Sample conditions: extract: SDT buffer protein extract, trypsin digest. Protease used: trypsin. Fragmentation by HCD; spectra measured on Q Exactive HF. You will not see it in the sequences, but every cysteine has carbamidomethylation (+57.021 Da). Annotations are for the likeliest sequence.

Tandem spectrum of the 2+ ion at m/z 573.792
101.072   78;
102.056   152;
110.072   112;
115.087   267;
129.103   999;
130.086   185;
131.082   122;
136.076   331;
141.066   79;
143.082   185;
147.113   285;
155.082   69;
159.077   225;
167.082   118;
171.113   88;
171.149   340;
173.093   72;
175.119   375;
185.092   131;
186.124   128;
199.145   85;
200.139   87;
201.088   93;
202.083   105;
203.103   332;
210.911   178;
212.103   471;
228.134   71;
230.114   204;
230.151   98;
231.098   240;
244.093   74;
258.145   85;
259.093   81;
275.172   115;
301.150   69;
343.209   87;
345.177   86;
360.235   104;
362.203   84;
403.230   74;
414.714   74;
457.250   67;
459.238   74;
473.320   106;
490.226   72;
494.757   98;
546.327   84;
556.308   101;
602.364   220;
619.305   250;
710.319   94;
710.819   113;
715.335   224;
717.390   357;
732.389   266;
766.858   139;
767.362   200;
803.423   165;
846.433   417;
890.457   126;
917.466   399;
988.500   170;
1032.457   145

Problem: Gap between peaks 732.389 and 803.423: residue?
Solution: The spacing comes out at 71.034. That corresponds to alanine (A), residue mass 71.037.

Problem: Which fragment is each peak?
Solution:
147.113 y1 +K
275.172 y3 +GA
403.230 y4 +Q
619.305 y6 +TD
732.389 y7 +I
803.423 y8 +A
890.457 y9 +S
143.082 b2 +AA
129.103 y1-18
130.086 y1-17
200.139 y2-18
258.145 y3-17
301.150 y6-18^2+
115.087 a2
101.072 imm Q

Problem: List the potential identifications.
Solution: AANSAITDQGAK
Est. probability: 0.99